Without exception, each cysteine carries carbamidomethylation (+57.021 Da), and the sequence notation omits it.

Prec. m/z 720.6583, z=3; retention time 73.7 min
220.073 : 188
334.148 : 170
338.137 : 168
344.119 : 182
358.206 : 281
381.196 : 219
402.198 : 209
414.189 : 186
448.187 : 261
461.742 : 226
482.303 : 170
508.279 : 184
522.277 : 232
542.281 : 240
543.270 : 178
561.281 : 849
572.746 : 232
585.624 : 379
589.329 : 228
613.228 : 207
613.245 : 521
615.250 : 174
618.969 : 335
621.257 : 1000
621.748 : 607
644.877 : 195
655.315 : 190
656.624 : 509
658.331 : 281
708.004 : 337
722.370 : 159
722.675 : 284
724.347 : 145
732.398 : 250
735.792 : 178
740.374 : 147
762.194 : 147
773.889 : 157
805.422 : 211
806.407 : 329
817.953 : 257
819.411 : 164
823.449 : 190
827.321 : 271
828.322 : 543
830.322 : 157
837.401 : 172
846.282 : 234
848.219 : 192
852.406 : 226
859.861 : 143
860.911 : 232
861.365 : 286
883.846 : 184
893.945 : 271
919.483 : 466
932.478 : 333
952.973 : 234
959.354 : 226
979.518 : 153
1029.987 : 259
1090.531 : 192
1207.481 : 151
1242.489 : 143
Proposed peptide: FHYLPFLPSTEDVYDCR(+0.98) (0.35)
Peak identities: 508.279 = b8++ | 543.270 = b4-H2O | 561.281 = b4 | 613.245 = y10-NH3++ | 621.748 = y10++ | 658.331 = b5 | 724.347 = b12++ | 773.889 = b13++ | 828.322 = y6 | 1242.489 = y10

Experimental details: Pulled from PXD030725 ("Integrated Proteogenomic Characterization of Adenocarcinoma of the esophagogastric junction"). The sample is from Homo sapiens. Recorded for this sample: material: esophagogastric junction tissue. The protease used was trypsin. Run on autoflex.